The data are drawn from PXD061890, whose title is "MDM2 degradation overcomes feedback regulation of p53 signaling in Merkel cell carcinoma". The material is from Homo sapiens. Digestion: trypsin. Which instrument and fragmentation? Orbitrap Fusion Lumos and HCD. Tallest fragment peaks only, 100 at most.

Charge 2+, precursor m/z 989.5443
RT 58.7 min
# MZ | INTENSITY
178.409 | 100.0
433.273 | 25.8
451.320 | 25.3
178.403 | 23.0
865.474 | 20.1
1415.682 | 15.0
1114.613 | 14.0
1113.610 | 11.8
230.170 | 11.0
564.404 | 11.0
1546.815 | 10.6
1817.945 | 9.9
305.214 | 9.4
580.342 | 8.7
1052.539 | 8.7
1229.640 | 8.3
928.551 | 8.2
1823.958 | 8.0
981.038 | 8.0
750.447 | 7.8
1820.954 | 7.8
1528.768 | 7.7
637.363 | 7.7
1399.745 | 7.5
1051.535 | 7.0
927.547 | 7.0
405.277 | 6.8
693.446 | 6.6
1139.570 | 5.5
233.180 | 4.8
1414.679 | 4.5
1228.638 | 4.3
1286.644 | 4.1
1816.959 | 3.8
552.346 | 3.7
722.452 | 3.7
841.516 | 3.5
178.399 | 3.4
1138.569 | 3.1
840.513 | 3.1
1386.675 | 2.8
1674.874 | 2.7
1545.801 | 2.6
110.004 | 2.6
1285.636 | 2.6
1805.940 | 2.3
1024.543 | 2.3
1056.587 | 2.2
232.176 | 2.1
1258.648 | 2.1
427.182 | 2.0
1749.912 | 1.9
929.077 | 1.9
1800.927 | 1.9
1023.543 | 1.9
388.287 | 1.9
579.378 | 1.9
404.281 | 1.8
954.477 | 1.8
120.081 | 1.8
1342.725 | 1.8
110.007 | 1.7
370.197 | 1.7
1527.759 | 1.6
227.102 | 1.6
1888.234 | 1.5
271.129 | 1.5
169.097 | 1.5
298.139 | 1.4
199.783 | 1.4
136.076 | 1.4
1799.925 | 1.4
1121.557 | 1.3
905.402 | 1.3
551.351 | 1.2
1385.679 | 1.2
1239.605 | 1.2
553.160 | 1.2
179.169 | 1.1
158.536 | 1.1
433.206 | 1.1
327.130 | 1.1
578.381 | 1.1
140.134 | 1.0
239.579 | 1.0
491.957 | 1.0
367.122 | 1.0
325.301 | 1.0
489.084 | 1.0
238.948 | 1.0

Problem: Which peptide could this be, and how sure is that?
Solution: [+304.2071]-QFGIDGESFELK[+304.2071]
Conf.: 0.99

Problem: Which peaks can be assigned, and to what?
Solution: 120.081 imm(F), 305.214 cleaved tag, 405.277 a1, 433.206 internal FGID, 433.273 b1, 451.320 y1, 552.346 a2, 564.404 y2, 580.342 b2, 637.363 b3, 693.446 y3, 722.452 a4, 750.447 b4, 840.513 y4, 865.474 b5, 927.547 y5, 928.551 y5+i, 1023.543 a7, 1024.543 a7+i, 1051.535 b7, 1052.539 b7+i, 1056.587 y6, 1113.610 y7, 1114.613 y7+i, 1138.569 b8, 1228.638 y8, 1285.636 b9, 1286.644 b9+i, 1414.679 b10, 1527.759 b11, 1545.801 y11

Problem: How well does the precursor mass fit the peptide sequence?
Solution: The deviation from the calculated m/z of 989.5425 is +1.8 ppm.

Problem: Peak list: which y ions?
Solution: y1, y2, y3, y4, y5, y6, y7, y8 and y11.